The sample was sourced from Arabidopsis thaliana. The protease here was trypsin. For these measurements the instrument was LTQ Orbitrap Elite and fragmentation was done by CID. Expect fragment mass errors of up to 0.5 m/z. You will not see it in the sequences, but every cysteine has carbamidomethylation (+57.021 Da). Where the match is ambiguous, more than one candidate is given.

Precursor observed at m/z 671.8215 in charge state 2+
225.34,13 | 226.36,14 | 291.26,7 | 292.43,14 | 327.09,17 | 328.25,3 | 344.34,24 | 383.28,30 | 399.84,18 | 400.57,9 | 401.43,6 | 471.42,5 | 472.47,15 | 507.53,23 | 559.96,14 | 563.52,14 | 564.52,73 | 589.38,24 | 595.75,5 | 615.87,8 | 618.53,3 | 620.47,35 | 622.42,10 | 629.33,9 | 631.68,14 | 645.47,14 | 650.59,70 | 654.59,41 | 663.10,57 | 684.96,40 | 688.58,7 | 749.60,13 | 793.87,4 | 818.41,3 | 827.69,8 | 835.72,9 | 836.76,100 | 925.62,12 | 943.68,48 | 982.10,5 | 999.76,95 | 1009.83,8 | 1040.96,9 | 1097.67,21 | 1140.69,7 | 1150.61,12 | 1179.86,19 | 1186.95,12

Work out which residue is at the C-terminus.
Arginine, written R.

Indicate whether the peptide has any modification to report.
No modification to report.

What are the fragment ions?
344.34 → b_3
383.28 → y_4-NH3
400.57 → y_4
472.47 → b_8^2
507.53 → b_4
563.52 → y_5
564.52 → y_10^2
620.47 → y_6
663.10 → parent-H2O^2
749.60 → y_7
818.41 → y_8-H2O
836.76 → y_8
925.62 → b_8-H2O
943.68 → b_8
999.76 → y_9
1097.67 → b_10
1140.69 → a_11
1150.61 → b_11-H2O

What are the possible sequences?
TNKYSEGYPGAR
Confidence: high, 99%

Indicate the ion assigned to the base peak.
The peak at m/z 836.76 belongs to y_8, i.e. the last 8 residues (SEGYPGAR), charge 1+.

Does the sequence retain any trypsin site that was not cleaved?
1; cleavage was missed after K3.